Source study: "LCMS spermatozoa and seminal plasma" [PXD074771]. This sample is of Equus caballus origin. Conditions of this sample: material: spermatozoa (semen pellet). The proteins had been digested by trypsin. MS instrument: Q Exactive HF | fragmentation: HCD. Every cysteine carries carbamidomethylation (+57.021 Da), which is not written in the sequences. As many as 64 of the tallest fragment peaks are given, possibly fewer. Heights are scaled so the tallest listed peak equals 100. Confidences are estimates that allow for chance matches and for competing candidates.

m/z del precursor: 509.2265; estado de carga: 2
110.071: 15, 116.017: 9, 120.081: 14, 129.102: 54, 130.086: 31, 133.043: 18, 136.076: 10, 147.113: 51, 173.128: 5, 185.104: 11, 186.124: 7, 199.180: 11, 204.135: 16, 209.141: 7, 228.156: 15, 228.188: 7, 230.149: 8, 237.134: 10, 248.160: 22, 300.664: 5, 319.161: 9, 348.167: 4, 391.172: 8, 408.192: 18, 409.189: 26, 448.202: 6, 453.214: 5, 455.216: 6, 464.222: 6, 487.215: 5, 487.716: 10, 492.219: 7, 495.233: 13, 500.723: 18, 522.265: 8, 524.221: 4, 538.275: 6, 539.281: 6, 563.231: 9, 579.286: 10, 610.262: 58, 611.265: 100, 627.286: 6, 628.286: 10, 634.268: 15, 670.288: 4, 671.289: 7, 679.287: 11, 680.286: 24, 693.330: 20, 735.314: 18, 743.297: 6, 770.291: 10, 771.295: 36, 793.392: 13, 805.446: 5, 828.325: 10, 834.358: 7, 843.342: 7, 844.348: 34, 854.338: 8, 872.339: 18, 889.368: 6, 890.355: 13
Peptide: [Formyl]-RYFDCTK, 85%
Formula: C44H64N12O14S; Explained intensity: 34%; Bond coverage: 6 of 6; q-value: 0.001; Order not fixed by the main ion series: none
Fragment annotation:
110.071: 15 = n/a, 116.017: 9 = n/a, 120.081: 14 = Imm-F, 129.102: 54 = y1-H2O, 130.086: 31 = y1-NH3, 133.043: 18 = Imm-C(cam), 136.076: 10 = Imm-Y, 147.113: 51 = y1, 173.128: 5 = n/a, 185.104: 11 = b1, 186.124: 7 = n/a, 199.180: 11 = n/a, 204.135: 16 = n/a, 209.141: 7 = n/a, 228.156: 15 = n/a, 228.188: 7 = n/a, 230.149: 8 = y2-H2O, 237.134: 10 = n/a, 248.160: 22 = y2, 300.664: 5 = n/a, 319.161: 9 = n/a, 348.167: 4 = b2, 391.172: 8 = n/a, 408.192: 18 = y3, 409.189: 26 = n/a, 448.202: 6 = n/a, 453.214: 5 = n/a, 455.216: 6 = n/a, 464.222: 6 = n/a, 487.215: 5 = n/a, 487.716: 10 = n/a, 492.219: 7 = n/a, 495.233: 13 = b3, 500.723: 18 = n/a, 522.265: 8 = n/a, 524.221: 4 = n/a, 538.275: 6 = n/a, 539.281: 6 = n/a, 563.231: 9 = n/a, 579.286: 10 = n/a, 610.262: 58 = b4, 611.265: 100 = n/a, 627.286: 6 = n/a, 628.286: 10 = n/a, 634.268: 15 = n/a, 670.288: 4 = y5, 671.289: 7 = n/a, 679.287: 11 = n/a, 680.286: 24 = n/a, 693.330: 20 = n/a, 735.314: 18 = n/a, 743.297: 6 = n/a, 770.291: 10 = b5, 771.295: 36 = n/a, 793.392: 13 = n/a, 805.446: 5 = n/a, 828.325: 10 = n/a, 834.358: 7 = n/a, 843.342: 7 = n/a, 844.348: 34 = n/a, 854.338: 8 = n/a, 872.339: 18 = n/a, 889.368: 6 = n/a, 890.355: 13 = n/a